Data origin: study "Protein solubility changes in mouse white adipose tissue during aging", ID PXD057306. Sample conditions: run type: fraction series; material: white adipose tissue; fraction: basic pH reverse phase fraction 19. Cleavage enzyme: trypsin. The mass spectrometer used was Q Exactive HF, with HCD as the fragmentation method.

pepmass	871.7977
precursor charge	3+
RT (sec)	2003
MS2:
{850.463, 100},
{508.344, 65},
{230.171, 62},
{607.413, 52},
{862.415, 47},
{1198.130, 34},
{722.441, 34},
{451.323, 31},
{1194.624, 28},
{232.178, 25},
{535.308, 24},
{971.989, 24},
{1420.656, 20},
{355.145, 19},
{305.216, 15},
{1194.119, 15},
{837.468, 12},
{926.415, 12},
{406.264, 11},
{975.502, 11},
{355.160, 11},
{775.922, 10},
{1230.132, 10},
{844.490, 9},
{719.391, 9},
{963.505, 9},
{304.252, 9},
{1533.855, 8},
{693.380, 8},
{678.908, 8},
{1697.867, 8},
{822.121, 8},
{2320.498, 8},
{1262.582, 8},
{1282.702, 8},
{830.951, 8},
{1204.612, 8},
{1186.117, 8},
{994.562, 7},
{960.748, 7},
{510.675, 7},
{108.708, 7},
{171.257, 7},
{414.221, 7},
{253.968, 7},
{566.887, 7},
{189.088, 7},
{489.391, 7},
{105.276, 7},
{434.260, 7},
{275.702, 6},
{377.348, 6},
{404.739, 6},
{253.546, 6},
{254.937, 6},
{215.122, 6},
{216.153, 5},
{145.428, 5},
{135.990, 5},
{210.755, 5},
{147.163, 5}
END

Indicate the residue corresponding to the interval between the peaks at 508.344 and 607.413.
Observed 99.069, residue mass 99.068, matched to valine (V).

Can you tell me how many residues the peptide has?
Peptide length = 15 residues.

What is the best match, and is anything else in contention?
[+304.2071]-TEM[+15.9949]EDLMSSK[+304.2071]DDVGK[+304.2071]
P(correct): 99%
Competing matches: none in contention

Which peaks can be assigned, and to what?
451.323 is y1, 508.344 is y2, 607.413 is y3, 722.441 is y4, 837.468 is y5, 678.908 is y7 2+, 844.490 is y10 2+, 406.264 is b1, 535.308 is b2, 926.415 is b5, 862.415 is b5-CH4SO, 975.502 is b6-CH4SO, 850.463 is p-CH4SO 3+, 305.216 is tag ion

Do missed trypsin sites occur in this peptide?
n = 1; after K10.

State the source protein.
Myosin-9 (Myh9, Q8VDD5), residues 1504 to 1518.